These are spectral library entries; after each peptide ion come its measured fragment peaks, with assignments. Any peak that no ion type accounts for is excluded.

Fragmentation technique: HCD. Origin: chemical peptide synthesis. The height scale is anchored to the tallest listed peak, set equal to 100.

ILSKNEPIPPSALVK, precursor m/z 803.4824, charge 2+
711.440 [100] <y_7>
921.577 [83] <y_9>
129.102 [44] <y_1-H2O>
690.398 [43] <y_13++>
895.525 [39] <b_8>
1164.663 [38] <y_11>
685.388 [34] <b_6>
216.134 [33] <internal-SK>
794.978 [22] <precursor-H2O++ M+1>
646.882 [20] <y_12++>
1050.619 [18] <y_10>
147.113 [17] <y_1>
556.344 [15] <b_5>
746.942 [13] <y_14++>
794.482 [13] <precursor-H2O++>
199.180 [11] <a_2>
466.268 [8] <internal-PPSAL>
227.176 [8] <b_2>
246.181 [7] <y_2>
1379.797 [7] <y_13>
668.364 [6] <b_6-NH3>
130.086 [6] <y_1-NH3>
565.335 [6] <internal-PPSALV>
624.357 [6] <b_12++>
Chance of being right: 99%

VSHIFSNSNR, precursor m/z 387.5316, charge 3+
225.098 [100] <internal-SH>
376.193 [90] <y_3>
490.237 [56] <y_4>
120.081 [53] <immonium F>
324.166 [53] <b_3>
338.181 [53] <internal-SHI>
522.746 [49] <y_9-NH3++>
577.268 [45] <y_5>
175.119 [44] <y_1>
560.244 [38] <y_5-NH3>
707.310 [31] <y_6-NH3>
724.336 [30] <y_6>
820.395 [26] <y_7-NH3>
837.423 [24] <y_7>
473.210 [24] <y_4-NH3>
531.259 [22] <y_9++>
289.163 [22] <y_2>
437.249 [22] <b_4>
110.071 [17] <immonium H>
485.249 [15] <internal-SHIF>
306.156 [14] <b_3-H2O>
653.339 [13] <b_6-H2O>
584.320 [12] <b_5>
409.256 [11] <a_4>
559.256 [10] <y_5-H2O>
272.135 [8] <y_2-NH3>
479.233 [8] <y_8-NH3++>
251.150 [7] <internal-HI>
197.102 [7] <internal-SH-CO>
Chance of being right: 99%

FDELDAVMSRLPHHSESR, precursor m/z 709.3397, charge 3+
120.081 [100] <immonium F>
753.879 [62] <y_13++>
110.071 [60] <immonium H>
811.396 [53] <y_14++>
263.102 [49] <b_2>
849.391 [34] <y_7>
718.366 [34] <y_12++>
235.106 [31] <a_2>
989.976 [29] <y_17++>
392.143 [27] <b_3>
262.150 [27] <y_2>
932.451 [26] <y_16++>
175.119 [25] <y_1>
668.828 [22] <y_11++>
867.934 [22] <y_15++>
183.149 [19] <internal-LP-CO>
245.077 [19] <internal-DE>
615.288 [16] <y_5>
211.143 [13] <internal-LP>
745.377 [12] <y_13-NH3++>
603.314 [11] <y_10++>
802.879 [11] <y_14-NH3++>
660.318 [10] <y_11-NH3++>
Chance of being right: 99%